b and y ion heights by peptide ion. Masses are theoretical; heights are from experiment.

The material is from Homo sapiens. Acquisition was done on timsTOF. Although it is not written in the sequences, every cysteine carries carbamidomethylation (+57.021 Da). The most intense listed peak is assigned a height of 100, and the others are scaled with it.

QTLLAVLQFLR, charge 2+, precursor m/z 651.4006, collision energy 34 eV
```
343.198 : 91 = b3,
435.271 : 58 = y3,
527.319 : 31 = b5,
563.330 : 100 = y4,
626.387 : 58 = b6,
676.414 : 66 = y5,
775.482 : 95 = y6,
846.520 : 93 = y7,
959.604 : 26 = y8,
1072.688 : 49 = y9,
1173.735 : 46 = y10
```

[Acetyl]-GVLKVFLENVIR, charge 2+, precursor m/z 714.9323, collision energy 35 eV
```
288.203 : 26 = y2,
387.271 : 11 = y3,
440.287 : 61 = b4,
501.314 : 27 = y4,
539.355 : 45 = b5,
630.357 : 37 = y5,
686.424 : 17 = b6,
743.441 : 27 = y6,
799.508 : 9 = b7,
890.509 : 100 = y7,
928.550 : 9 = b8,
989.578 : 17 = y8,
1042.593 : 20 = b9,
1141.662 : 12 = b10
```

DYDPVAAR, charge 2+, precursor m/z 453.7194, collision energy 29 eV
```
279.098 : 52 = b2,
317.193 : 55 = y3,
394.124 : 43 = b3,
416.262 : 32 = y4,
513.314 : 100 = y5,
628.341 : 67 = y6
```

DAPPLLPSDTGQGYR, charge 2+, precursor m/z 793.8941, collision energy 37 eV
```
284.124 : 71 = b3,
381.177 : 62 = b4,
494.261 : 56 = b5,
523.262 : 41 = y4,
580.284 : 28 = y5,
607.345 : 64 = b6,
681.331 : 21 = y6,
704.398 : 18 = b7,
883.390 : 47 = y8,
980.443 : 100 = y9,
1064.526 : 20 = b11,
1093.527 : 60 = y10,
1303.664 : 22 = y12,
1400.717 : 25 = y13
```

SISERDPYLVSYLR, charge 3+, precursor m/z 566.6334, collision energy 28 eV
```
269.653 : 30 = y4²⁺,
288.203 : 28 = y2,
375.729 : 52 = y6²⁺,
451.266 : 22 = y3,
531.267 : 23 = b9²⁺,
538.298 : 25 = y4,
624.317 : 47 = b11²⁺,
637.367 : 22 = y5,
688.326 : 13 = b6,
705.872 : 33 = y11²⁺,
749.388 : 100 = y12²⁺,
750.451 : 37 = y6,
762.391 : 30 = b13²⁺,
785.379 : 24 = b7,
913.514 : 14 = y7,
948.442 : 37 = b8,
1010.567 : 25 = y8,
1061.526 : 43 = b9
```

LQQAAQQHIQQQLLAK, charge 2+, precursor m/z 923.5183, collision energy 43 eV
```
331.234 : 77 = y3,
441.246 : 43 = b4,
512.283 : 71 = b5,
640.341 : 58 = b6,
700.435 : 100 = y6,
828.494 : 52 = y7,
905.459 : 27 = b8,
941.578 : 26 = y8,
1018.543 : 64 = b9,
1078.637 : 27 = y9,
1146.601 : 48 = b10,
1334.754 : 52 = y11,
1402.719 : 24 = b12
```

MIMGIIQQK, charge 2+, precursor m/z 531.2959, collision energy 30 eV
```
245.132 : 24 = b2,
275.171 : 38 = y2,
403.230 : 21 = y3,
433.194 : 22 = b4,
516.314 : 95 = y4,
629.398 : 24 = y5,
659.362 : 33 = b6,
686.420 : 77 = y6,
817.460 : 100 = y7,
930.544 : 36 = y8
```

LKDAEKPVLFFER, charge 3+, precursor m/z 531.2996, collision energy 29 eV
```
428.250 : 36 = b4,
441.258 : 22 = b8²⁺,
451.230 : 68 = y3,
454.255 : 29 = y7²⁺,
497.800 : 36 = b9²⁺,
518.303 : 33 = y8²⁺,
557.293 : 30 = b5,
598.298 : 42 = y4,
618.343 : 36 = y10²⁺,
644.869 : 32 = b11²⁺,
675.856 : 100 = y11²⁺,
685.388 : 52 = b6,
711.382 : 24 = y5,
739.904 : 60 = y12²⁺,
810.451 : 28 = y6,
881.509 : 21 = b8,
907.504 : 77 = y7,
1035.599 : 26 = y8,
1141.662 : 14 = b10
```

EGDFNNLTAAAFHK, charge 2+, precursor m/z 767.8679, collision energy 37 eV
```
284.172 : 49 = y2,
302.098 : 35 = b3,
431.240 : 100 = y3,
449.167 : 32 = b4,
502.277 : 28 = y4,
563.210 : 43 = b5,
573.314 : 48 = y5,
644.352 : 74 = y6,
677.253 : 20 = b6,
745.399 : 40 = y7,
790.337 : 29 = b7,
858.483 : 23 = y8,
891.384 : 33 = b8,
962.421 : 48 = b9,
972.526 : 50 = y9,
1033.458 : 17 = b10,
1086.569 : 20 = y10,
1104.496 : 33 = b11,
1233.637 : 16 = y11
```

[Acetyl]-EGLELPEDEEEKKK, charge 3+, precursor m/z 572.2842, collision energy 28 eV
```
229.082 : 11 = b2,
342.166 : 10 = b3,
395.719 : 31 = y6²⁺,
403.303 : 15 = y3,
453.232 : 19 = y7²⁺,
471.209 : 19 = b4,
532.345 : 13 = y4,
566.280 : 100 = y9²⁺,
584.293 : 15 = b5,
622.822 : 20 = y10²⁺,
661.388 : 29 = y5,
687.343 : 17 = y11²⁺,
743.885 : 19 = y12²⁺,
772.396 : 12 = y13²⁺,
790.430 : 11 = y6,
905.457 : 10 = y7,
1034.500 : 13 = y8,
1054.458 : 11 = b9,
1131.553 : 10 = y9
```